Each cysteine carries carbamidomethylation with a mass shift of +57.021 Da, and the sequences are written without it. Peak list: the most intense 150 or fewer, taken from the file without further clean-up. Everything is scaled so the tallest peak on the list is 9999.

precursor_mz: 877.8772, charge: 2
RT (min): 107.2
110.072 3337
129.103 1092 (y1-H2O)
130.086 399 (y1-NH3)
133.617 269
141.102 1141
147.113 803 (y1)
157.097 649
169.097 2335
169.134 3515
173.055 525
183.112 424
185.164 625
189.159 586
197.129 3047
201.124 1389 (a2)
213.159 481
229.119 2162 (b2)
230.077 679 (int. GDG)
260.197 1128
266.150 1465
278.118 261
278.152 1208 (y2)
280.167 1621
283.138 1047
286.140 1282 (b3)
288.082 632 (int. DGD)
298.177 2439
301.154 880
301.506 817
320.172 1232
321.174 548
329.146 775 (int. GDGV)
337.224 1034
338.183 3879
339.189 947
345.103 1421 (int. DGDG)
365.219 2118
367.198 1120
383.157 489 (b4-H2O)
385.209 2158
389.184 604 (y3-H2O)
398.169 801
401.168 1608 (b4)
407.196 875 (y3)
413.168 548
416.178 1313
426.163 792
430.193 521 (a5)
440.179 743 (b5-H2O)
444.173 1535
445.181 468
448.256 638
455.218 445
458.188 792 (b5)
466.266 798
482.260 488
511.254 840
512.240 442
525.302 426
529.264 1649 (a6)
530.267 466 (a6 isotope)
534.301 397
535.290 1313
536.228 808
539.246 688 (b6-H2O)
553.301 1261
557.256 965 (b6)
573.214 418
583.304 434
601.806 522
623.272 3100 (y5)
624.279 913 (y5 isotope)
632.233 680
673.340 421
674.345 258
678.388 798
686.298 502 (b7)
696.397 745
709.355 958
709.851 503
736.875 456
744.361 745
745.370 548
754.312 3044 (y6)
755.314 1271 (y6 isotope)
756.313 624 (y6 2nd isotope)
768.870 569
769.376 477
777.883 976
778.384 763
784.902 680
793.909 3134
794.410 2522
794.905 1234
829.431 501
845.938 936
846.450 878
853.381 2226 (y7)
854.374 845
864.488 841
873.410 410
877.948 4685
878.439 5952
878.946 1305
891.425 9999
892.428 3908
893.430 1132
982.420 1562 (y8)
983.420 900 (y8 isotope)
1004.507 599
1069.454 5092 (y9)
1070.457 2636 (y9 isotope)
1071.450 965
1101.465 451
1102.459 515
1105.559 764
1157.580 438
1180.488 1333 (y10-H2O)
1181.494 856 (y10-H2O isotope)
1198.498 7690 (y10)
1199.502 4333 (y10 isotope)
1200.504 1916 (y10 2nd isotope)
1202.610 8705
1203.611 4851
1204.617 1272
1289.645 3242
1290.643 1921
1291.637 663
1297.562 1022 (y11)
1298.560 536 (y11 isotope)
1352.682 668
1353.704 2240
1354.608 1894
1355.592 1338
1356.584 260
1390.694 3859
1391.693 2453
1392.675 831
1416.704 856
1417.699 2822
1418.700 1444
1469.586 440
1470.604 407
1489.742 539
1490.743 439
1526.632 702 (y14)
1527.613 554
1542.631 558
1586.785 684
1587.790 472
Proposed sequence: LDGDGVESEVMSEEMK
Assignment confidence: 0.99
Modifications: none; Theoretical neutral mass: 1753.7386 Da; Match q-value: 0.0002; Protein match: Golgin A2 (GOLGA2, A0A8V1AJE2); Residues: 736-751; Organism: Gallus gallus; Order not shown by the fragments: L1-D2, S12-E13

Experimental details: Experimental condition: organism: Gallus gallus; fraction: high-pH fraction 7. Protein cleavage by trypsin. MS instrument: Q Exactive | fragmentation: HCD.